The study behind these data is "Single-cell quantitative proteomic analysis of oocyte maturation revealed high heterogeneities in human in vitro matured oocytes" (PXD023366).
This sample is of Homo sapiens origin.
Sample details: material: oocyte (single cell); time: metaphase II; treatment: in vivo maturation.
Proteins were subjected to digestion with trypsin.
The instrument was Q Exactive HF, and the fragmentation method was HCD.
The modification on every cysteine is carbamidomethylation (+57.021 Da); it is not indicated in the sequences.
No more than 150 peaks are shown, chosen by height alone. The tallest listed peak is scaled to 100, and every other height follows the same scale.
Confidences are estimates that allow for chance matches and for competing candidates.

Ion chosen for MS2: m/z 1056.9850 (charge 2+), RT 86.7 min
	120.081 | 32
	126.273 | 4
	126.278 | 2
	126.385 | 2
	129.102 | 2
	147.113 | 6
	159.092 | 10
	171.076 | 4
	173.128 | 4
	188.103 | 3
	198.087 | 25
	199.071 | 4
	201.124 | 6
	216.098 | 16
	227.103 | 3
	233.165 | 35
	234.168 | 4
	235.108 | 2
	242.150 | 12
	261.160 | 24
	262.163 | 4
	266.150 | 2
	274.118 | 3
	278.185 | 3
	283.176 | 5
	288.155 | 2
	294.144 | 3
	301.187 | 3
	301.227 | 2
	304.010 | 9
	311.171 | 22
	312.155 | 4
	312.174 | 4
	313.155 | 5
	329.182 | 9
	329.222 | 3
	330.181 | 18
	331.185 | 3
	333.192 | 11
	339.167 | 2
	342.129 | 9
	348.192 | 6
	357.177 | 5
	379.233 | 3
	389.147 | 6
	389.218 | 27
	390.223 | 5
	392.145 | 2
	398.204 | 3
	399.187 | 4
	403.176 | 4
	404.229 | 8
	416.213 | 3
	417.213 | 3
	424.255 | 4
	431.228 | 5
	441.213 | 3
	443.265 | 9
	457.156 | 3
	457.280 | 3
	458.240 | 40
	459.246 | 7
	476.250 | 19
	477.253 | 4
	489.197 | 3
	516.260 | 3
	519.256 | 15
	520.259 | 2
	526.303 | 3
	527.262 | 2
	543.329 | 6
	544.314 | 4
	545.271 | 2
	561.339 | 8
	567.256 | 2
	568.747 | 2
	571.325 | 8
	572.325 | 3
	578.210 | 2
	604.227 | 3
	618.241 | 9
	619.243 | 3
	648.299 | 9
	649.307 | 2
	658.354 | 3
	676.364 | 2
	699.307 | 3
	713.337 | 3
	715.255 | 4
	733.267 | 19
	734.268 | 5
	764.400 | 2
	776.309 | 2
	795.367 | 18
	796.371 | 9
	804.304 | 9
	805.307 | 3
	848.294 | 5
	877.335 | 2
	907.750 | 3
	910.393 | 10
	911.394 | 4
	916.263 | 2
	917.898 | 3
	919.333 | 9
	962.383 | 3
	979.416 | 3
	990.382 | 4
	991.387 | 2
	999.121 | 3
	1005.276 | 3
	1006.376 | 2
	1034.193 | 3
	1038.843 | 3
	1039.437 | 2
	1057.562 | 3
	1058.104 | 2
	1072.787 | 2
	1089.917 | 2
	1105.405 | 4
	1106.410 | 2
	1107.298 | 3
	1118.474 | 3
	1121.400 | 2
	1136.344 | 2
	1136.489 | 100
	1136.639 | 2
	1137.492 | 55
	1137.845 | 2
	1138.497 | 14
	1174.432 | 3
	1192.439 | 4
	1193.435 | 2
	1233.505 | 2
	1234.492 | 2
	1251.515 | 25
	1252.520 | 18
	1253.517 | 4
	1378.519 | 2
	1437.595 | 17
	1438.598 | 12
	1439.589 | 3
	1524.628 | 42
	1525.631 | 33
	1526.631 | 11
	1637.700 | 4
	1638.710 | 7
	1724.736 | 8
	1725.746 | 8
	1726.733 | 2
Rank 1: FLQSISWDPEDFEDAWK
Confidence in the match: 99%
Molecular formula: C99H133N21O31
Calculated monoisotopic mass: 2111.9476 Da
Precursor mass error: +3.7 ppm
Bonds covered: 15 of 16
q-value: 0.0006
Interpreted peaks:
mz,ion
147.11,y1 +K
333.19,y2 +W
404.23,y3 +A
519.26,y4 +D
648.30,y5 +E
795.37,y6 +F
910.39,y7 +D
1039.44,y8 +E
1136.49,y9 +P
568.75,y9 2+
1251.52,y10 +D
1437.60,y11 +W
1524.63,y12 +S
1637.70,y13 +I
1724.74,y14 +S
261.16,b2 +FL
389.22,b3 +Q
476.25,b4 +S
676.36,b6 +IS
129.10,y1-H2O
1118.47,y9-H2O
1233.51,y10-H2O
1234.49,y10-NH3
917.90,y15-H2O 2+
458.24,b4-H2O
571.33,b5-H2O
658.35,b6-H2O
233.17,a2
173.13,int(SI-CO)
188.10,int(QS-CO)
198.09,int(QS-H2O)
201.12,int(SI)
216.10,int(QS)
227.10,int(PE)
242.15,int(LQ)
274.12,int(SW)
288.16,int(SIS)
311.17,int(LQS-H2O)
329.18,int(LQS)
342.13,int(DPE)
389.15,int(SWD)
392.15,int(EDF)
416.21,int(QSIS)
457.16,int(DPED)
489.20,int(PEDF)
618.24,int(PEDFE)
733.27,int(PEDFED)
120.08,immonium F
159.09,immonium W
234.17,a2 isotope
262.16,b2 isotope
312.17,int(LQS-H2O) isotope
390.22,b3 isotope
459.25,b4-H2O isotope
477.25,b4 isotope
520.26,y4 isotope
572.33,b5-H2O isotope
619.24,int(PEDFE) isotope
649.31,y5 isotope
734.27,int(PEDFED) isotope
796.37,y6 isotope
911.39,y7 isotope
1137.49,y9 isotope
1138.50,y9 2nd isotope
1252.52,y10 isotope
1253.52,y10 2nd isotope
1438.60,y11 isotope
1439.59,y11 2nd isotope
1525.63,y12 isotope
1526.63,y12 2nd isotope
1638.71,y13 isotope
1725.75,y14 isotope